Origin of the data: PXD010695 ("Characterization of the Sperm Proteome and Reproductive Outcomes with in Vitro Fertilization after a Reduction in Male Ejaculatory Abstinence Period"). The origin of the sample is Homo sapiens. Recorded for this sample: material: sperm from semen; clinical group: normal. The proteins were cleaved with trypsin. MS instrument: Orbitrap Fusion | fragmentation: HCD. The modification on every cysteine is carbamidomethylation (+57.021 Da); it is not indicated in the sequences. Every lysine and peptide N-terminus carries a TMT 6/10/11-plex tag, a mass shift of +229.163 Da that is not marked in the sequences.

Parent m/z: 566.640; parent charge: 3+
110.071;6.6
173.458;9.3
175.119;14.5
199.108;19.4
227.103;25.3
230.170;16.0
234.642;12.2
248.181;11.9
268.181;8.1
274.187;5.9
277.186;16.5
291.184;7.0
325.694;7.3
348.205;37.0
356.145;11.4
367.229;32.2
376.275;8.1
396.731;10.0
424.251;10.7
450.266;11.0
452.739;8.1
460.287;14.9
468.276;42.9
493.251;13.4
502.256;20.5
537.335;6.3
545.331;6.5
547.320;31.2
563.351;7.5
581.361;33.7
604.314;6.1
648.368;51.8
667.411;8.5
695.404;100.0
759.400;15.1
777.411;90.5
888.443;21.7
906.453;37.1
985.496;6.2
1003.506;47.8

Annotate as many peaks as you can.
imm H: 110.071
y1: 175.119
internal-PE-CO: 199.108
internal-PE: 227.103
cleaved tag: 230.170
b2++: 234.642
y2: 274.187
b3++: 291.184
b4++: 348.205
internal-PEE: 356.145
b1: 367.229
b5++: 396.731
b2-H2O: 450.266
b6-NH3++: 452.739
y4: 460.287
b2: 468.276
y9-H2O++: 493.251
y9++: 502.256
y5: 547.320
b3-H2O: 563.351
b3: 581.361
y6: 648.368
a4: 667.411
b4: 695.404
y7-H2O: 759.400
y7: 777.411
y8-H2O: 888.443
y8: 906.453
y9-H2O: 985.496
y9: 1003.506

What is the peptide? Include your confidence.
HTLNPEETSSVVR (very strong)

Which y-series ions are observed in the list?
y1, y2, y4, y5, y6, y7, y8 and y9.

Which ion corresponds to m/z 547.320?
The signal at m/z 547.320 is annotated y5: the last 5 residues (SSVVR), charge 1+.